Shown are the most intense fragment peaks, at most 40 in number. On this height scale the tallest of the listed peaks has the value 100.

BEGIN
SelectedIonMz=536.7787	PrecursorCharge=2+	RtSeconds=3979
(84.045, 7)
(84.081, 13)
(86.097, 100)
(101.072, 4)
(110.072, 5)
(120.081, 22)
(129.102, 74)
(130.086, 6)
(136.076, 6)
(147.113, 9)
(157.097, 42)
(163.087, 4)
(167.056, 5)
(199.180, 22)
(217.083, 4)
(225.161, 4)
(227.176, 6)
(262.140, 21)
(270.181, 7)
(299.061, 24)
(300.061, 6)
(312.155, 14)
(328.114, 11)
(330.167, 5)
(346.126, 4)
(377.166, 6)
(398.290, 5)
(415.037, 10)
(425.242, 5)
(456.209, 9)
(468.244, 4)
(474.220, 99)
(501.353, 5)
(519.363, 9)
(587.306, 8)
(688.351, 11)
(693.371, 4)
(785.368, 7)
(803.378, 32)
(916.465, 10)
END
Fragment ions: 147.113 y1 | 262.140 y2 | 377.166 y3 | 474.220 y4 | 587.306 y5 | 688.351 y6 | 803.378 y7 | 916.465 y8 | 157.097 b1 | 270.181 b2 | 130.086 y1-NH3 | 456.209 y4-H2O | 785.368 y7-H2O | 468.244 b4-H2O | 129.102 a1 | 217.083 DT internal | 312.155 IDT-H2O internal | 328.114 PDD internal | 330.167 IDT internal | 84.081 immonium K-NH3 | 86.097 immonium L/I
Assignment: [Carbamyl]-LIDTIPDDK (confidence 99%)
Monoisotopic mass: 1071.5448 Da | Backbone bonds with an ion: 8 of 8 | From protein: RecQ-like DNA helicase BLM (BLM, P54132) | Location: 382-390 | Protein's organism: Homo sapiens

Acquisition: The sample comes from Homo sapiens. The digesting enzyme was trypsin. The fragments were produced by HCD.